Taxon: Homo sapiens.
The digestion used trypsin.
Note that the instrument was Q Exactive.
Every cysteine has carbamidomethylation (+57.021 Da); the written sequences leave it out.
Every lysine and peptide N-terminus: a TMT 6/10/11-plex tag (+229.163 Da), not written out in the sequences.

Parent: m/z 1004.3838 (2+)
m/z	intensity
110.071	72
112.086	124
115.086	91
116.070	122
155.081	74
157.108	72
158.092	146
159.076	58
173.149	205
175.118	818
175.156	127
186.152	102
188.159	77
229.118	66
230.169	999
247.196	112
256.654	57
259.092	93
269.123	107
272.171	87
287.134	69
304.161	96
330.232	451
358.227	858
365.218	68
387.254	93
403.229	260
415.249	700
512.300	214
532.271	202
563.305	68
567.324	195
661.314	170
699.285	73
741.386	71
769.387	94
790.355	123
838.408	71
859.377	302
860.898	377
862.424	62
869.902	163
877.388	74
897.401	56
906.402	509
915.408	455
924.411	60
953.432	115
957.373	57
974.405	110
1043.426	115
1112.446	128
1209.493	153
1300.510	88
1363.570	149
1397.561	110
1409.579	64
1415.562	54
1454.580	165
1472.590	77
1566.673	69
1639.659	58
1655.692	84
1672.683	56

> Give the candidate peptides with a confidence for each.
#1 QGPPCS[Phospho]DS[Phospho]EEEVER (0.99)

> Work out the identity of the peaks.
112.086  imm R-NH3
155.081  internal-GP
157.108  y1-H2O
158.092  y1-NH3
175.118  y1
229.118  internal-EV
230.169  whole tag
259.092  internal-EE
287.134  y2-NH3
304.161  y2
330.232  a1
358.227  b1
387.254  a2
403.229  y3
415.249  b2
512.300  b3
532.271  y4
661.314  y5
741.386  a5
769.387  b5
790.355  y6
838.408  b6-H3PO4
859.377  y7-H3PO4
953.432  b7-H3PO4
974.405  y8-H3PO4

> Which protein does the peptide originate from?
Ribosomal RNA-processing protein 8 (RRP8, O43159), residues 99 to 112.

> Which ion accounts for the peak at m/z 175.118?
Ion y1 is the peak at m/z 175.118: the last residue (R), charge 1+.

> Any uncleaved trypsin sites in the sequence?
No.